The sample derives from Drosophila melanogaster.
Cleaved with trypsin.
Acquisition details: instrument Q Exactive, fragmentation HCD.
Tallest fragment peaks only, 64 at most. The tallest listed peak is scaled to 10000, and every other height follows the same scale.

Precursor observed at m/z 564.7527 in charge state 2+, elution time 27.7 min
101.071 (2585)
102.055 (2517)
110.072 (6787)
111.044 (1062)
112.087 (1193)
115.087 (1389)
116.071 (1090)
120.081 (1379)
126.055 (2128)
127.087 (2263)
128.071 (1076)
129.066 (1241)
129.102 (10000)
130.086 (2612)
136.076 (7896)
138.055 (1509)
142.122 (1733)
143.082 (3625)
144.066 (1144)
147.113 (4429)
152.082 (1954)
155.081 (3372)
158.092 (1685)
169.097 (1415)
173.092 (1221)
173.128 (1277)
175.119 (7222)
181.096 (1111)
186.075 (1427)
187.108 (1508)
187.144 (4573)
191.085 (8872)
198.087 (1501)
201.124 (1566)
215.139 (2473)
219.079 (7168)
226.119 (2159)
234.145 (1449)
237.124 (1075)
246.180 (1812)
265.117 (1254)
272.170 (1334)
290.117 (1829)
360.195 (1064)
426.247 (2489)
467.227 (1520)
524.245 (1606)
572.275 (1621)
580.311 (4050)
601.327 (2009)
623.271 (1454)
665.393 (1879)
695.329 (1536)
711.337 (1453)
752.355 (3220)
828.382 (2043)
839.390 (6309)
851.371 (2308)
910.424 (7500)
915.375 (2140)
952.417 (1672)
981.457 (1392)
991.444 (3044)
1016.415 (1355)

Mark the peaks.
- y_1, 175.119
- y_3, 467.227
- y_4, 580.311
- y_5, 695.329
- y_6, 752.355
- y_7, 839.390
- y_8, 910.424
- y_9, 981.457
- b_2, 219.079
- b_3, 290.117
- y_1-NH3, 158.092
- b_2-CH4SO, 155.081
- b_3-CH4SO, 226.119
- a_2, 191.085
- imm(E), 102.055
- imm(R-NH3), 112.087
- imm(Y), 136.076

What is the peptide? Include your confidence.
M(ox)AASGDIYER
Est. probability: 0.99
Other candidates: none found

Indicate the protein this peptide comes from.
DNA replication licensing factor Mcm5 (Mcm5, Q9VGW6), residues 322 to 331.

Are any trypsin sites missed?
No.

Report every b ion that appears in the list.
b2 and b3.